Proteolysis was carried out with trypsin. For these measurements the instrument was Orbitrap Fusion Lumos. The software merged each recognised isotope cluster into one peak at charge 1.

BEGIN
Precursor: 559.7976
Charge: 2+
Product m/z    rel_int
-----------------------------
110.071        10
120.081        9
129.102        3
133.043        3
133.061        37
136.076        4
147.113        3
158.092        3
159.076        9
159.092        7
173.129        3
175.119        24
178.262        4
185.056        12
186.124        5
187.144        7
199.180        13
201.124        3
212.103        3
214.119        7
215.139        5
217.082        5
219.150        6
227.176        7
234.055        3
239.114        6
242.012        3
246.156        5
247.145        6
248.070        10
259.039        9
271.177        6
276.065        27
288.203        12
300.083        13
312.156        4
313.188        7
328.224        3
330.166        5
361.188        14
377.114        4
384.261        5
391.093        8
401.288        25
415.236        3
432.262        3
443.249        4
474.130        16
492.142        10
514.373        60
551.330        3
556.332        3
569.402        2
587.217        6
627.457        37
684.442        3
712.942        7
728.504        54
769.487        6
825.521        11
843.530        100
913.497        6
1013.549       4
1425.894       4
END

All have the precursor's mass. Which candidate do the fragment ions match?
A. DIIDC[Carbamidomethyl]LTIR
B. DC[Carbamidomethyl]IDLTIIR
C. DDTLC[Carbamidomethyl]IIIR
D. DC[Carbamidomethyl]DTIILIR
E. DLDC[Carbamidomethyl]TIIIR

Candidate D. Matched b and y ions: 2 for A, 5 for B, 4 for C, 10 for D and 4 for E.

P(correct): 0.99
Peak identities:
ion	m/z
y7	843.530
y4	514.373
y6	728.504
y5	627.457
b2	276.065
y3	401.288
y1	175.119
b4-H2O	474.130
int(II-CO)	199.180
y2	288.203
y7-H2O	825.521
a2	248.070
b4	492.142
b3	391.093
int(TI-CO)	187.144
int(II)	227.176
b5-H2O	587.217
y2-NH3	271.177
int(DT)	217.082
y3-NH3	384.261
int(DTI)	330.166
int(TI)	215.139
int(DTII)	443.249
int(C[Carbamidomethyl]DT)	377.114
int(DTI-H2O)	312.156
int(TII)	328.224
y1-NH3	158.092
immonium C(cam)	133.043